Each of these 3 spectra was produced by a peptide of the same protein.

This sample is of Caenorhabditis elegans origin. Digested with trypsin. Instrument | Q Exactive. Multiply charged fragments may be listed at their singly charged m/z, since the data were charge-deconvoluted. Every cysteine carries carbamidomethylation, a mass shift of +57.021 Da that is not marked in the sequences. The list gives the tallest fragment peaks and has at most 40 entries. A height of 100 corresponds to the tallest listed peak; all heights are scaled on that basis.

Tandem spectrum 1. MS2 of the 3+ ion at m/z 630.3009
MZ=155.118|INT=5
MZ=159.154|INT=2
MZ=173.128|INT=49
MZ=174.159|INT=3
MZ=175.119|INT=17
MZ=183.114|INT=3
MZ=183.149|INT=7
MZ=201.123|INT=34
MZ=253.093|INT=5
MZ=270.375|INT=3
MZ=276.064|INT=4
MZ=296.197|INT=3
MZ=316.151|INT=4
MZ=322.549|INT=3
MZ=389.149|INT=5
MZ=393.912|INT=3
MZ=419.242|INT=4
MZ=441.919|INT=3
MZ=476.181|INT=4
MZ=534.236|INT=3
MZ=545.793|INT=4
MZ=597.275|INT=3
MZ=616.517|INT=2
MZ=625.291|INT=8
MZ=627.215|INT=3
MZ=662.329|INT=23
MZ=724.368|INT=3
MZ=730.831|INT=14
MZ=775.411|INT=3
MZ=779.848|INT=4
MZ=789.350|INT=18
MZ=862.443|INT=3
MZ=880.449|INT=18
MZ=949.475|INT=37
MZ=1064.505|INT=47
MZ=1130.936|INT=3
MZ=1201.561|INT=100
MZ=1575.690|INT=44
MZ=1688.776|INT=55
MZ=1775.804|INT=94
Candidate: LSLN[Deamidated]CVHDSSINELMR, high, 99%
Peaks accounted for: 173.128 (a2+); 175.119 (y1+); 183.114 (b2-H2O+); 201.123 (b2+); 253.093 (HD internal); 276.064 (N[Deamidated]C internal); 296.197 (b3-H2O+); 316.151 (SLN[Deamidated] internal); 389.149 (LN[Deamidated]C internal); 419.242 (y3+); 476.181 (SLN[Deamidated]C internal); 662.329 (y5+); 730.831 (y12++); 775.411 (y6+); 862.443 (y7+); 949.475 (y8+); 1064.505 (y9+); 1201.561 (y10+); 1575.690 (y13+); 1688.776 (y14+); 1775.804 (y15+)

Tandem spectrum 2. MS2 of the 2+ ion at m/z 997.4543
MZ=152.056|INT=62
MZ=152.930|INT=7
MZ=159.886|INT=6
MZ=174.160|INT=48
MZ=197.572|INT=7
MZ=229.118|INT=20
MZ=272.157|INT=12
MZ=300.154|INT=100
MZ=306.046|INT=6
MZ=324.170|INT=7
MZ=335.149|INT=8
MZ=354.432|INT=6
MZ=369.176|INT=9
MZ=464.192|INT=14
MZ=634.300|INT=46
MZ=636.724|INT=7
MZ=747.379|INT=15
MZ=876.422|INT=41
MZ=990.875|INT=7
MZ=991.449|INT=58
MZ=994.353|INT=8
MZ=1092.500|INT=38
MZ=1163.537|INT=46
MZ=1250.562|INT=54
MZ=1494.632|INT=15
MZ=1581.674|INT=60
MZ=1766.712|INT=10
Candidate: IDALSDESATN[Deamidated]EIGIECR, high, 99%
Peaks accounted for: 229.118 (b2+); 272.157 (a3+); 300.154 (b3+); 335.149 (y2+); 464.192 (y3+); 634.300 (y5+); 747.379 (y6+); 876.422 (y7+); 991.449 (y8+); 1092.500 (y9+); 1163.537 (y10+); 1250.562 (y11+); 1494.632 (y13+); 1581.674 (y14+)

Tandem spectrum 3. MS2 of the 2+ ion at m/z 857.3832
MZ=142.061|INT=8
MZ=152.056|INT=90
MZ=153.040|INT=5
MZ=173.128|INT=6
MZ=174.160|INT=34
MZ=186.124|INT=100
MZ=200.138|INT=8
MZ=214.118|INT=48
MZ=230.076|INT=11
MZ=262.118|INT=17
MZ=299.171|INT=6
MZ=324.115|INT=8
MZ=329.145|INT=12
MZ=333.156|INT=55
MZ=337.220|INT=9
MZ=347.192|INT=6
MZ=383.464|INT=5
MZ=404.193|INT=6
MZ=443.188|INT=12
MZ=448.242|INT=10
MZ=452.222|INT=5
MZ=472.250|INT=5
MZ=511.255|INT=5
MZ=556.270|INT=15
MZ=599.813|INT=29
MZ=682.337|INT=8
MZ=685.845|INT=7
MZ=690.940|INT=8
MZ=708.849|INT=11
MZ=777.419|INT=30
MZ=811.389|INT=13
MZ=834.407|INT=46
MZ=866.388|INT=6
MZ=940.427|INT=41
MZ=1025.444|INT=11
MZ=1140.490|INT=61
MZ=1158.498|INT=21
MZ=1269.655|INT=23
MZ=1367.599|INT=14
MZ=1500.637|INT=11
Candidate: NVDNIW[Dioxidation]EEFSTAEK, fairly high, 90%
Peaks accounted for: 186.124 (a2+); 214.118 (b2+); 230.076 (DN internal); 329.145 (b3+); 347.192 (y3+); 443.188 (b4+); 448.242 (y4+); 556.270 (b5+); 682.337 (y6+); 811.389 (y7+); 940.427 (y8+); 1140.490 (y9-H2O+); 1158.498 (y9+); 1367.599 (b11+); 1500.637 (y12+)

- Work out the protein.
  Nop domain-containing protein (nol-58, O45012).

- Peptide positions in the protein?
  NVDNIWEEFSTAEK (24-37), LSLNCVHDSSINELMR (101-116), IDALSDESATNEIGIECR (370-387).

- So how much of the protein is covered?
  48 of the 487 residues, or 10%.